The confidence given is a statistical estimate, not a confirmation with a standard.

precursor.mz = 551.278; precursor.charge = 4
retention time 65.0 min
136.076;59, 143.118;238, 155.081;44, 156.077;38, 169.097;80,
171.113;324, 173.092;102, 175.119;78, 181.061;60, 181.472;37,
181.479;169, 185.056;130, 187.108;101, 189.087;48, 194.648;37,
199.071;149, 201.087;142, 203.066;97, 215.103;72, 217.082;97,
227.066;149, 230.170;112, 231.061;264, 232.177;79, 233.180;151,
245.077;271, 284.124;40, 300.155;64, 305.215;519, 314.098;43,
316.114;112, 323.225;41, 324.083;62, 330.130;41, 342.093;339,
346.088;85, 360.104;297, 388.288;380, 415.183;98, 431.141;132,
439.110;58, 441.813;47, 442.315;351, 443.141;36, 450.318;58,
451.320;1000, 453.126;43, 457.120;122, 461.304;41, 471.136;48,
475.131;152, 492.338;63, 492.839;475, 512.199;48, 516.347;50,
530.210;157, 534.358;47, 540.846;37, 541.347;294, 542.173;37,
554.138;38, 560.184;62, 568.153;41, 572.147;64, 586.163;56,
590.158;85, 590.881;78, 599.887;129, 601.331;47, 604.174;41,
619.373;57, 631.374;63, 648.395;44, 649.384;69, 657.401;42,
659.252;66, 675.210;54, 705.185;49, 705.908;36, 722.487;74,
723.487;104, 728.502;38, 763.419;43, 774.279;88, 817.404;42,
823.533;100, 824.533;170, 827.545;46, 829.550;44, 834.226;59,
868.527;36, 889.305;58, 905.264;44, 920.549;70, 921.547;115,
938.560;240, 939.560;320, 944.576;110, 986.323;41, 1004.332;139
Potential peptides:
1. VAEDDEDDDVDTK(+304.21)K(+304.21) (99%)
Matched intensity: 48%; Order not shown by the fragments: V1-A2, V10-D11
Peak identities: y(1) at 451.320; tag ion at 305.215; y(3)++ at 492.839; y(2)++ at 442.315; EDD-H2O internal at 342.093; b(2) at 171.113; EDD internal at 360.104; y(4)-H2O++ at 541.347; a(2) at 143.118; b(5) at 530.210; DDED internal at 475.131; b(9) at 1004.332; AEDD internal at 431.141; y(5)++ at 599.887; AED internal at 316.114; b(4) at 415.183; b(7) at 774.279; DDD internal at 346.088; y(5)-H2O++ at 590.881; DTK(+304.21) internal at 649.384; b(6) at 659.252; b(3) at 300.155; DTK(+304.21)-H2O internal at 631.374; b(8) at 889.305; b(5)-H2O at 512.199; y(6)-H2O++ at 648.395; y(8)-H2O++ at 763.419; y(6)++ at 657.401; b(9)-H2O at 986.323; DDV internal at 330.130; y(7)-H2O++ at 705.908

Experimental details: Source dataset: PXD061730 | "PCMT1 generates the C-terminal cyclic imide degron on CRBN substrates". The study's record names Homo sapiens and Mus musculus. The sample: run type: fraction series; material: hippocampus; tmt channels: wild type and Crbn knockout mice (4 each); fraction: 14. Protease: trypsin. MS instrument: Orbitrap Eclipse | fragmentation: HCD.